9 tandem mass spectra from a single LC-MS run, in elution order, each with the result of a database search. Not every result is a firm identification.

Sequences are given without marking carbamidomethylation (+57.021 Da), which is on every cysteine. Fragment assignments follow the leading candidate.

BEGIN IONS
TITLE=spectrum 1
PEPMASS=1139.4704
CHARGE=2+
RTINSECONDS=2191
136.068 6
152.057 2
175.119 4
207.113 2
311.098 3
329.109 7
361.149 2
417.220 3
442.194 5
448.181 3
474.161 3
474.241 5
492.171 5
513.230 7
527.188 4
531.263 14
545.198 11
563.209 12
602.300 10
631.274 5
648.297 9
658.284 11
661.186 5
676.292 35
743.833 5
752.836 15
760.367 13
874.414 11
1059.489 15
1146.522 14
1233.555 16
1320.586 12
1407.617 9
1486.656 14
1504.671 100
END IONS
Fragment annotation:
  175.119 y1
  417.220 y5
  474.241 y6
  531.263 y7
  602.300 y8
  760.367 y10
  874.414 y11
  1059.489 y14
  1146.522 y15
  1233.555 y16
  1320.586 y17
  1407.617 y18
  1504.671 y19
  752.836 y19(2+)
  661.186 b6
  1486.656 y19-18
  743.833 y19-18(2+)
  361.149 b4-18
  448.181 b5-98
  563.209 b6-98
  676.292 b7-98
  207.113 a2
Best match: AYSGS[Phospho]DLPSSSSGGANGTAGGGGGAR
Confidence: toss-up, 55%
Close rivals: AYS[Phospho]GSDLPSSSSGGANGTAGGGGGAR (toss-up, 45%)
Same sequence; the site is what is uncertain.

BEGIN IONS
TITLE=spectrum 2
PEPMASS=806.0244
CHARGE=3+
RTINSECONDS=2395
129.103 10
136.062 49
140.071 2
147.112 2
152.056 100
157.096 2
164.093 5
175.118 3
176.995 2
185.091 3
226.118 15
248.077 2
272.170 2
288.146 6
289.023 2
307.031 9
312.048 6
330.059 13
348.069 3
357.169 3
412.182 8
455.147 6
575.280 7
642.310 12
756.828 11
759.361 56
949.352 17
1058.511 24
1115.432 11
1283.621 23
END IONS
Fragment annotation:
  175.118 y1
  575.280 y5
  759.361 y7
  1058.511 y10
  1283.621 y12
  642.310 y12(2+)
  288.146 b2
  455.147 b3
  949.352 b8
  357.169 b3-98
  1115.432 b10-18
  157.096 int PS-28
  185.091 int PS
  226.118 int PQ
  412.182 int PQGE
Best match: MRS[Phospho]PPGENPSPQGELPSPESSR
Confidence: very likely, 90%
Close rivals: nothing close
Precursor error: -0.5 ppm
Intensity explained: 47%
Backbone bonds with an ion: 8 of 21
Stretches of unproven order: M1-R2, P4-N8, P9-S10, P11-Q12, G13-L15, P16-S17, P18-S21

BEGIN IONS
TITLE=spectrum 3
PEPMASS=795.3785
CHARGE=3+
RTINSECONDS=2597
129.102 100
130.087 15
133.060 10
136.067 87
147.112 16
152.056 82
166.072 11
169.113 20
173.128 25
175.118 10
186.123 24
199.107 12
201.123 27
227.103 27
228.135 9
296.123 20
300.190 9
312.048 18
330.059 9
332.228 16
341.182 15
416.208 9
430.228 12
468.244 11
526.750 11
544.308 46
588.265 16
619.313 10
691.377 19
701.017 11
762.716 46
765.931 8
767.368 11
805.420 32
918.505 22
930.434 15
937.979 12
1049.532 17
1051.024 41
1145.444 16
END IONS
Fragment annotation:
  147.112 y1
  332.228 y3
  544.308 y5
  691.377 y6
  805.420 y7
  918.505 y8
  1049.532 y9
  186.123 b2
  129.102 y1-18
  130.087 y1-17
  430.228 y4-17
  937.979 y17-98(2+)
  1051.024 y19-98(2+)
  619.313 b12-98(2+)
  762.716 precursor-98(3+)
  341.182 int PDK
  468.244 int PELQ
Best match: GKPELQTSAS[Phospho]QQMLNFPDKGK
Confidence: toss-up, 50%
Close rivals: GKPELQTS[Phospho]ASQQMLNFPDKGK (long shot, 35%); GKPELQT[Phospho]SASQQMLNFPDKGK (long shot, 15%)
Same sequence; the site is what is uncertain.

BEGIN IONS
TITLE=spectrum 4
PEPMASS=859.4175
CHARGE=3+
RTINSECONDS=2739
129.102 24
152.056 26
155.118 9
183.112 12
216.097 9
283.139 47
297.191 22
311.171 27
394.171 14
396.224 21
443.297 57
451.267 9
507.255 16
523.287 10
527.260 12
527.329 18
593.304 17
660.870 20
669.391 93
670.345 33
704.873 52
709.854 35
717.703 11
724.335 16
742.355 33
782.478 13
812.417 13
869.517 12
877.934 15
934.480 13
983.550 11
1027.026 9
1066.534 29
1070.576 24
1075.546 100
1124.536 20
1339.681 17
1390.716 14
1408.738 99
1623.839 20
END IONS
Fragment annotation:
  443.297 y4
  669.391 y6
  782.478 y7
  983.550 y9
  1070.576 y10
  1124.536 y21(2+)
  129.102 y1-18
  1408.738 y14-98
  704.873 y14-98(2+)
  1623.839 y16-98
  812.417 y16-98(2+)
  877.934 y17-98(2+)
  934.480 y18-98(2+)
  1027.026 y20-98(2+)
  1075.546 y21-98(2+)
  183.112 b2-18
  311.171 b3-18
  593.304 b6-18
  216.097 int SQ
  283.139 int QPG
  297.191 int PAK
  396.224 int PGQL
  523.287 int PEPAK
  527.260 int PGQLM
Best match: LSQPGQLMSQPS[Phospho]TASNSLPEPAKK
Confidence: likely, 65%
Close rivals: LSQPGQLMSQPST[Phospho]ASNSLPEPAKK (long shot, 30%)
Same sequence; the site is what is uncertain.

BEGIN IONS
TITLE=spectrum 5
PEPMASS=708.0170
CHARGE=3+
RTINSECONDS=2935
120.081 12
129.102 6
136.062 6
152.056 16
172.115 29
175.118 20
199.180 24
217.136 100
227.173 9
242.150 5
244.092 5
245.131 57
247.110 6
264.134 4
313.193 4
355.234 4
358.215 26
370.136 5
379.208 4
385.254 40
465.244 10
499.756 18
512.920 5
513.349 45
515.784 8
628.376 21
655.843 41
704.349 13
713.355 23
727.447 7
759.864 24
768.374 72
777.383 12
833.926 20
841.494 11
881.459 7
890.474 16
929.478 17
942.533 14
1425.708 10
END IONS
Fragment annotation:
  175.118 y1
  385.254 y3
  513.349 y4
  628.376 y5
  727.447 y6
  841.494 y7
  942.533 y8
  245.131 b2
  358.215 b3
  655.843 y12-98(2+)
  1425.708 y13-98
  713.355 y13-98(2+)
  777.383 y14-98(2+)
  833.926 y15-98(2+)
  890.474 y16-98(2+)
  217.136 a2
  199.180 int IL-28
  227.173 int IL
  242.150 int IQ
  244.092 int QD
  355.234 int LIQ
Best match: MILIQDGS[Phospho]QNTNVDKPLR
Confidence: near certain, 98%
Close rivals: nothing close
Precursor error: +0.1 ppm
Intensity explained: 66%
Backbone bonds with an ion: 9 of 17
Stretches of unproven order: M1-I2, I4-N10, P16-L17

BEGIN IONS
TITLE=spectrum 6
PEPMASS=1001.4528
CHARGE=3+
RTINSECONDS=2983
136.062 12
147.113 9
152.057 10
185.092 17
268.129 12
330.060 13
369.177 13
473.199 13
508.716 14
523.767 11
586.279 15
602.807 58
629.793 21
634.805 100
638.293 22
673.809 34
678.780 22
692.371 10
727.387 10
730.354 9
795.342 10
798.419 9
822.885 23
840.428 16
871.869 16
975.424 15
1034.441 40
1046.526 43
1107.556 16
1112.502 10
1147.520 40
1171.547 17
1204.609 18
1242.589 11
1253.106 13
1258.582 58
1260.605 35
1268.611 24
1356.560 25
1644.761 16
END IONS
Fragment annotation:
  147.113 y1
  1356.560 y12
  678.780 y12(2+)
  871.869 y16(2+)
  1034.441 b11
  1147.520 b12
  1260.605 b13
  975.424 y9-98
  1258.582 y12-98
  629.793 y12-98(2+)
  1644.761 y16-98
  822.885 y16-98(2+)
  473.199 b10-18(2+)
  508.716 b11-18(2+)
  1242.589 b13-18
  185.092 int PS
Best match: NKDSGSDTASAIIPSTTPSVDSDDES[Phospho]VVK
Confidence: long shot, 35%
Close rivals: NKDSGSDTASAIIPSTTPSVDS[Phospho]DDESVVK (long shot, 20%); another sequence or form (toss-up, 45%)
Same sequence; the site is what is uncertain.

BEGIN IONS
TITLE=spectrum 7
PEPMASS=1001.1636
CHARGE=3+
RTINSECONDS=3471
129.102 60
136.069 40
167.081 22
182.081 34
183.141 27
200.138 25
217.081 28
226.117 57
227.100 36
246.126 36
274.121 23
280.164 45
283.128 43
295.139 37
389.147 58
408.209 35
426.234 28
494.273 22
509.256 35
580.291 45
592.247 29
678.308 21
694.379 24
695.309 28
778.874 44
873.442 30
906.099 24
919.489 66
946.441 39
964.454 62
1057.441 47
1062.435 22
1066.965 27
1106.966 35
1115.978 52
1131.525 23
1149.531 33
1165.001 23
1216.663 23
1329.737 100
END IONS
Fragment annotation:
  408.209 y4
  509.256 y5
  580.291 y6
  1062.435 y10
  694.379 b6
  919.489 b8
  1216.663 b11
  1329.737 b12
  129.102 y1-18
  246.126 y5-18(2+)
  964.454 y10-98
  1149.531 y12-98
  426.234 int QPLS
  678.308 int PEPEPQ
Best match: KLPEPEPQPLSLPSLQNASS[Phospho]LDATSSSK
Confidence: toss-up, 60%
Close rivals: KLPEPEPQPLSLPSLQNAS[Phospho]SLDATSSSK (long shot, 30%)
Same sequence; the site is what is uncertain.

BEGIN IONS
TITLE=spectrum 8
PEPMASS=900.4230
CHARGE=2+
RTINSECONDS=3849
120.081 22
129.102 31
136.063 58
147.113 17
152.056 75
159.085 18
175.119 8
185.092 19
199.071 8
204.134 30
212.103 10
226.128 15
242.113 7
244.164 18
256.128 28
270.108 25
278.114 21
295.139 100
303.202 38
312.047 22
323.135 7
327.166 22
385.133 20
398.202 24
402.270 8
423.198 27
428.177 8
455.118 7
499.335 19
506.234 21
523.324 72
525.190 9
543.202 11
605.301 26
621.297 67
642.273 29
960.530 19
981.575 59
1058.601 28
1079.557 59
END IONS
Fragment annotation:
  147.113 y1
  244.164 y2
  621.297 y5
  1079.557 y9
  129.102 y1-18
  506.234 y4-18
  523.324 y5-98
  981.575 y9-98
  295.139 b3-98
  423.198 b4-98
Best match: S[Phospho]PQQTVPYVVPLS[Phospho]PK
Confidence: likely, 75%
Close rivals: SPQQT[Phospho]VPYVVPLS[Phospho]PK (long shot, 15%)
Same sequence; the site is what is uncertain.

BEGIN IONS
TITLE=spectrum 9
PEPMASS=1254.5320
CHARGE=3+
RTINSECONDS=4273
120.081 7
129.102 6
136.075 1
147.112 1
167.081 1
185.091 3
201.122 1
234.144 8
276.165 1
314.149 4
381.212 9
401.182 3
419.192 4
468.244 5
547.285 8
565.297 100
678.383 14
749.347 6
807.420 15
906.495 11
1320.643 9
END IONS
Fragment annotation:
  147.112 y1
  234.144 y2
  381.212 y3
  468.244 y4
  565.297 y5
  678.383 y6
  807.420 y7
  906.495 y8
  1320.643 y12
  749.347 b6
  129.102 y1-18
  547.285 y5-18
  201.122 a2
  167.081 int PS-18
  185.091 int PS
  419.192 int PSFS
  120.081 immonium F
  136.075 immonium Y
Best match: VEKDYNDLFDGDDMS[Phospho]NAGDFLNDNAVEIPSFSK
Confidence: very likely, 90%
Close rivals: nothing close
Precursor error: -0.6 ppm
Intensity explained: 96%
Backbone bonds with an ion: 10 of 32
Stretches of unproven order: V1-N6, D7-L21, N22-A25

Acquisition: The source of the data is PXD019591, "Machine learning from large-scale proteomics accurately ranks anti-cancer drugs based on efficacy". The specimen is from Homo sapiens. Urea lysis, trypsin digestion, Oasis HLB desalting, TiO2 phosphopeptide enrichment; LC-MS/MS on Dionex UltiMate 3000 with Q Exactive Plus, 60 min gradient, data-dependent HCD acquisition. Sample details: material: cancer cell line. Proteins were subjected to digestion with trypsin. Instrument = Q Exactive Plus.